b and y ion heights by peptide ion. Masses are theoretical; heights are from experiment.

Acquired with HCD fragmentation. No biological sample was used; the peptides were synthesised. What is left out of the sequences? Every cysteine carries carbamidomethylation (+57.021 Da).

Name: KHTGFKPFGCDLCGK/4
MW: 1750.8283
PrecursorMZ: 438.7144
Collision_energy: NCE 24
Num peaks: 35
147.113 103 y1
182.586 39 y3++
204.134 224 y2
212.619 21 b4++
239.128 53 y4++
266.161 74 b2
286.153 13 b5++
296.642 26 y5++
334.184 92 b9+++
350.200 20 b6++
364.165 999 y3
367.209 27 b3
376.657 86 y6++
387.527 48 b10+++
424.230 14 b4
425.869 160 b11+++
472.261 36 b8++
477.249 393 y4
496.232 13 y13+++
500.772 285 b9++
527.228 65 y9++
535.915 22 b14+++
541.918 23 y14+++
571.299 52 b5
580.787 102 b10++
591.276 36 y10++
592.276 551 y5
638.301 585 b11++
664.810 28 y11++
693.321 25 y12++
694.843 69 b12++
699.394 14 b6
752.307 57 y6
809.328 41 y7
1053.449 21 y9

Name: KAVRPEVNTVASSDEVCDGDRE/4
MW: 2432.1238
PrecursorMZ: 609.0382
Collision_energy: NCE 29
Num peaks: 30
148.060 209 y1
200.139 27 b2
304.162 73 y2
376.137 293 y6++
389.228 23 b11+++
418.238 19 b12+++
419.188 32 y3
425.672 72 y7++
447.761 19 b8++
455.309 15 b4
476.210 318 y4
498.285 218 b9++
528.606 16 b15+++
547.819 278 b10++
583.338 320 b11++
591.237 409 y5
626.854 122 b12++
653.314 21 b18+++
670.370 56 b13++
727.884 396 b14++
751.268 999 y6
762.698 34 b21+++
769.017 174 y21+++
792.405 563 b15++
841.939 71 b16++
850.336 130 y7
979.379 26 y8
995.563 33 b9
1094.632 43 b10
1165.669 27 b11

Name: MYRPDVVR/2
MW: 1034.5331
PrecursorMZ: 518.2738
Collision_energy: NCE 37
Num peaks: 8
175.119 999 y1
295.111 25 b2
373.256 135 y3
451.212 107 b3
585.336 252 y5
663.292 287 b5
762.360 121 b6
861.429 97 b7

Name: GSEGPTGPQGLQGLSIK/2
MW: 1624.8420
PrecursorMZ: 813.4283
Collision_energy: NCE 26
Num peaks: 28
145.061 61 b2
147.113 159 y1
260.197 106 y2
274.103 59 b3
331.125 86 b4
347.229 388 y3
517.334 298 y5
520.809 84 y10++
529.225 93 b6
549.319 76 y11++
586.247 164 b7
645.393 239 y6
648.370 902 y13++
676.880 999 y14++
741.402 259 y15++
758.477 74 y7
784.918 44 y16++
811.358 76 b9
815.499 321 y8
943.557 49 y9
981.464 53 b11
1040.610 829 y10
1097.631 641 y11
1109.522 71 b12
1198.679 121 y12
1279.628 118 b14
1295.732 230 y13
1352.753 96 y14

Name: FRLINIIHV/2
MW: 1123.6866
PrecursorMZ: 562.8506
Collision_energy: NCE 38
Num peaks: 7
118.086 85 y1
255.145 938 y2
304.177 69 b2
530.345 87 b4
644.388 999 b5
757.472 907 b6
870.556 680 b7

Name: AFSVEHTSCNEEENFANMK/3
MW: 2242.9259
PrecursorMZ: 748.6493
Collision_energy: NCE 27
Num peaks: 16
147.113 226 y1
219.113 366 b2
278.153 112 y2
306.145 152 b3
392.196 237 y3
463.233 314 y4
510.216 67 b9++
567.238 63 b10++
610.302 347 y5
631.759 195 b11++
724.345 424 y6
853.387 532 y7
982.430 503 y8
1013.417 999 y17++
1133.468 87 b10
1225.515 119 y10

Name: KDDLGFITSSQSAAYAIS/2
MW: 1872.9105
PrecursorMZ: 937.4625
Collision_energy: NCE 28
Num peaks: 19
106.050 41 y1
219.134 391 y2
359.156 103 b3
453.234 135 y4
472.240 88 b4
640.312 185 b12++
675.830 354 b13++
676.330 654 b6
711.349 999 b14++
789.414 663 b7
792.881 490 b15++
810.399 135 y8
828.399 619 b16++
884.941 231 b17++
890.462 278 b8
977.494 167 b9
1192.584 108 b11
1350.654 115 b13
1421.691 380 b14

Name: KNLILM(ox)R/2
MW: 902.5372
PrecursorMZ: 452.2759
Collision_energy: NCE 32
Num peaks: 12
175.119 270 y1
243.145 208 b2
274.665 7 y4++
322.154 69 y2
331.207 7 y5++
356.229 162 b3
435.238 584 y3
469.313 74 b4
548.323 609 y4
582.397 38 b5
661.407 718 y5
775.449 999 y6

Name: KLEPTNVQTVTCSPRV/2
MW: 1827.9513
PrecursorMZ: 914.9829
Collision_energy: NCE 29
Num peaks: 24
242.186 158 b2
371.229 999 b3
458.272 215 y4
468.282 37 b4
569.329 94 b5
618.303 104 y5
683.372 64 b6
719.350 536 y6
729.867 714 b13++
729.872 714 y13++
782.441 180 b7
794.393 235 y14++
818.419 261 y7
850.935 86 y15++
856.443 81 b15++
910.499 88 b8
919.467 475 y8
1047.525 699 y9
1110.615 60 b10
1146.594 285 y10
1260.636 128 y11
1361.684 95 y12
1458.726 712 b13
1458.737 712 y13

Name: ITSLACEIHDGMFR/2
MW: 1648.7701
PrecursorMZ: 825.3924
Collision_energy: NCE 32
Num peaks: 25
175.119 261 y1
215.139 217 b2
302.171 217 b3
322.187 103 y2
415.255 44 b4
486.292 73 b5
510.249 999 y4
582.750 245 y9++
618.268 348 y10++
625.276 398 y5
674.810 202 y11++
718.326 424 y12++
762.335 891 y6
768.850 293 y13++
775.365 74 b7
875.419 506 y7
1004.462 373 y8
1140.535 68 b10
1164.492 902 y9
1197.557 38 b11
1235.530 802 y10
1328.597 38 b12
1348.614 110 y11
1435.646 219 y12
1536.693 63 y13

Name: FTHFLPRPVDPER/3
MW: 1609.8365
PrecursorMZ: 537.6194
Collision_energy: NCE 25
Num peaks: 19
175.119 129 y1
249.123 99 b2
356.685 13 y6++
386.182 230 b3
401.214 802 y3
434.735 13 y7++
450.248 78 b7++
483.262 265 y8++
516.241 15 y4
533.251 113 b4
539.804 375 y9++
605.822 480 b10++
613.338 999 y10++
646.335 69 b5
654.348 12 b11++
681.867 688 y11++
712.362 66 y6
718.870 68 b12++
732.391 105 y12++